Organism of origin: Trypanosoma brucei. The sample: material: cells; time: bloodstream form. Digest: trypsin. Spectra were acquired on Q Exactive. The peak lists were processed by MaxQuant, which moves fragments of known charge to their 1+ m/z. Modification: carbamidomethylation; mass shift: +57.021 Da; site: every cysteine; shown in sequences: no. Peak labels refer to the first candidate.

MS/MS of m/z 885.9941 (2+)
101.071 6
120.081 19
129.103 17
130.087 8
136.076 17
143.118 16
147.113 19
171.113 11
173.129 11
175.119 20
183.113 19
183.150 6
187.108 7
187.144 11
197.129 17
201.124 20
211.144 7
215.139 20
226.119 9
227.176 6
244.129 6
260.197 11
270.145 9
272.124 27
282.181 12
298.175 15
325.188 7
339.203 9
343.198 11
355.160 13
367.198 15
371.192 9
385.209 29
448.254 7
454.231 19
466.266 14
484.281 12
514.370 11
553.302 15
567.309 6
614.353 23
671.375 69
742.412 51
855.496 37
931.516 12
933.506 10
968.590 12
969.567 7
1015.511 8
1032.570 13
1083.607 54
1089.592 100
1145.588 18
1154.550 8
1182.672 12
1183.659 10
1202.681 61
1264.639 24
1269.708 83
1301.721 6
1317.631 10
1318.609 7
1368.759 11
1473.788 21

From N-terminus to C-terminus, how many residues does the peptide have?
The peptide has 17 residues.

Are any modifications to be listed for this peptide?
No, none to report.

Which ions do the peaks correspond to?
147.113 [y1]; 260.197 [y2]; 614.353 [y5]; 671.375 [y6]; 742.412 [y7]; 855.496 [y8]; 968.590 [y9]; 1083.607 [y10]; 1182.672 [y11]; 1269.708 [y12]; 215.139 [b2]; 129.103 [y1-H2O]; 130.087 [y1-NH3]; 197.129 [b2-H2O]; 298.175 [b3-H2O]; 385.209 [b4-H2O]; 484.281 [b5-H2O]; 187.144 [a2]; 187.108 [int SV]; 226.119 [int PQ]; 227.176 [int IL]; 339.203 [int LAGP]; 355.160 [int PQE]; 371.192 [int QEI]; 101.071 [immonium Q]

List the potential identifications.
LTTSVSVDILAGPQEIK, probability 99%

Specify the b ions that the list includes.
b2.

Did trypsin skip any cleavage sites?
None.

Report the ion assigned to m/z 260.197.
The ion observed at m/z 260.197 is y2. It represents the last 2 residues (IK), charge 1+.

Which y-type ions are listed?
y1, y2, y5, y6, y7, y8, y9, y10, y11 and y12.